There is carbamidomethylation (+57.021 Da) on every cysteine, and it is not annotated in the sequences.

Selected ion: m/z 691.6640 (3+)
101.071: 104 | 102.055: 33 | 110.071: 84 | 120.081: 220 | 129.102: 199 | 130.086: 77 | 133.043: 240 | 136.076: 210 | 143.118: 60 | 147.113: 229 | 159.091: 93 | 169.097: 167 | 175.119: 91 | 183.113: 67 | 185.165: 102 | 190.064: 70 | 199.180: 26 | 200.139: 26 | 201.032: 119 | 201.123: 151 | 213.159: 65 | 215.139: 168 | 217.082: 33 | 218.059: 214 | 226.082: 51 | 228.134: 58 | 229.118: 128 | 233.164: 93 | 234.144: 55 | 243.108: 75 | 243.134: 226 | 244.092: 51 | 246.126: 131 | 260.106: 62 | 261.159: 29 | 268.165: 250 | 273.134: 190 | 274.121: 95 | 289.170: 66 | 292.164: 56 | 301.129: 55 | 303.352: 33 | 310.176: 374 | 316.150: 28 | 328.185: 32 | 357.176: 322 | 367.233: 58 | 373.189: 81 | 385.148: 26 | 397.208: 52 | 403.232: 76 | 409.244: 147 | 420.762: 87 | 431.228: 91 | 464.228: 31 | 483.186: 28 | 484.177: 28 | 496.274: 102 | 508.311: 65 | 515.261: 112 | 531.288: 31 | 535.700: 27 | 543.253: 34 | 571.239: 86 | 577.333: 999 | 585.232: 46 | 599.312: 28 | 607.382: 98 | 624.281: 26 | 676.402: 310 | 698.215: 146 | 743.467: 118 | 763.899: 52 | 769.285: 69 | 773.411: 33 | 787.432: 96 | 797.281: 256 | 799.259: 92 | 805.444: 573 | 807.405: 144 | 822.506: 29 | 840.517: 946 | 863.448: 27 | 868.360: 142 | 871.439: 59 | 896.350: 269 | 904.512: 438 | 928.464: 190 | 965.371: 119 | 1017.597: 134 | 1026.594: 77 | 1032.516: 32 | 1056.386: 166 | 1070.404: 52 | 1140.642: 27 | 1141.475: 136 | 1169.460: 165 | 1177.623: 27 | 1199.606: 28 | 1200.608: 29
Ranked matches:
1. GCNQSEVVCLVEVPAVYK and a sodium ion in place of a proton (+21.982 Da), position not fixed by the fragments (0.90)
Neutral mass: 2071.970 Da
Annotated peaks:
  101.071 Q immonium
  102.055 E immonium
  129.102 y1-H2O
  130.086 y1-NH3
  133.043 C(cam) immonium
  136.076 Y immonium
  147.113 y1
  169.097 int(PA)
  185.165 int(LV-CO)
  190.064 a2
  201.123 int(VE-CO)
  213.159 int(LV)
  218.059 b2
  229.118 int(VE)
  243.108 int(NQ)
  246.126 int(CL-CO)
  260.106 int(VC)
  268.165 int(VPA)
  274.121 int(CL)
  289.170 y5^2+
  292.164 y2-H2O
  310.176 y2
  328.185 int(VEV)
  367.233 int(VPAV)
  373.189 int(VCL)
  397.208 int(EVPA)
  409.244 y3
  431.228 int(PAVY)
  577.333 y5
  676.402 y6
  698.215 b6
  763.899 y13^2+
  769.285 a7
  787.432 y7-H2O
  797.281 b7
  805.444 y7
  807.405 y14^2+
  868.360 a8
  871.439 y15^2+
  896.350 b8
  904.512 y8
  928.464 y16^2+
  1017.597 y9
  1056.386 b9
  1141.475 a10
  1169.460 b10
  1177.623 y10

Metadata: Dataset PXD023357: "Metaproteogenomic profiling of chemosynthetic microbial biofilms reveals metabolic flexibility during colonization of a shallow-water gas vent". The sample: organism: microbial mat metagenome (Epsilon- and Gammaproteobacteria); material: filamentous microbial biofilm; setting: shallow-water marine gas vent, about 3 m depth; extract: total protein, Laemmli buffer and urea, in-gel trypsin digest; method: label-free nanoLC-MS/MS, C18, Q Exactive HF, data-dependent acquisition. Protein cleavage by trypsin.